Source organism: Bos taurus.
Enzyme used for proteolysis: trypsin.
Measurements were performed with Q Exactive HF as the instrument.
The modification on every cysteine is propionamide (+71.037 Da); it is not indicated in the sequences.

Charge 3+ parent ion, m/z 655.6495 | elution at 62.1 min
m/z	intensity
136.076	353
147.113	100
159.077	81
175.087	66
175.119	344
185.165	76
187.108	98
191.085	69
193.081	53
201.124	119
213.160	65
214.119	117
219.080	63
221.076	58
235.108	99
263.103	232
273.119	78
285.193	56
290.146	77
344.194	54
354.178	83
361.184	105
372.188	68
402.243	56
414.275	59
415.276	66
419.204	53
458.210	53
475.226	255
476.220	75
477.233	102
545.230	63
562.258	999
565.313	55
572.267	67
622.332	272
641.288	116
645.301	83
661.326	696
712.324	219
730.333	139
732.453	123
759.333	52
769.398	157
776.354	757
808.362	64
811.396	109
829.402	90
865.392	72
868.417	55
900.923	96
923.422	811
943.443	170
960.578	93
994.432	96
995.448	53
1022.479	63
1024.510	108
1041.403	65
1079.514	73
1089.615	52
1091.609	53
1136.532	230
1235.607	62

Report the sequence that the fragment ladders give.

The 3+ precursor ion, m/z 655.6495, has neutral mass 1963.927 Da.

y ions: C-terminus first, starting mass water plus a proton (19.018):
y1 175.119: +156.101 = R
y2 290.146: +115.027 = D
y3 361.184: +71.038 = A
y4 475.226: +114.042 = N
y5 562.258: +87.032 = S
y6 661.326: +99.068 = V
y7 776.354: +115.028 = D
y8 923.422: +147.068 = F
y ion 1079.514: +156.092 = a gap that may be R, or G + V (this step gives no order)
y ion 1136.532: +57.018 = G
y ion 1235.607: +99.075 = V
Remainder from the last y ion to MH+: 729.33 = a gap, not read here

b series from the N-terminal end, starting value H+ (1.007):
b2 159.077: +158.070 = a gap that may be A + S, or G + T (this step gives no order)
b ion 273.119: +114.042 = possibly N, or G + G
b ion 372.188: +99.069 = V
b ion 730.333: +358.145 = a gap, not read here
b ion 829.402: +99.069 = V
b ion 943.443: +114.041 = possibly N, or G + G

Given the precursor mass, the b ion at 943.443 and the y ion at 1079.514 break bonds that are 57.02 apart: G
Given the precursor mass, the b ion at 943.443 and the y ion at 923.422 break bonds that are 99.08 apart: V

What the steps support is [158.070][114.042]V[358.145]VGGVFDVSNADR; they leave the rest open.

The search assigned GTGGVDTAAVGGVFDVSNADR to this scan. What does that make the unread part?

GT weighs 158.069, for the gap of 158.070.
GG weighs 114.043, for the gap of 114.042.
DTAA weighs 358.149, for the gap of 358.145.
Its calculated mass is 1963.924 Da, and the precursor gives 1963.927.

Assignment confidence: confident
Matched peaks:
159.077,b2
175.119,y1
187.108,int VS
214.119,int GGV
235.108,int FD-CO
263.103,int FD
273.119,b4
290.146,y2
344.194,a5
354.178,b5-H2O
361.184,y3
372.188,b5
475.226,y4
545.230,y5-NH3
562.258,y5
641.288,b8-H2O
661.326,y6
712.324,b9-H2O
730.333,b9
759.333,y7-NH3
776.354,y7
811.396,b10-H2O
829.402,b10
868.417,b11-H2O
923.422,y8
943.443,b12
1024.510,b13-H2O
1079.514,y10
1136.532,y11
1235.607,y12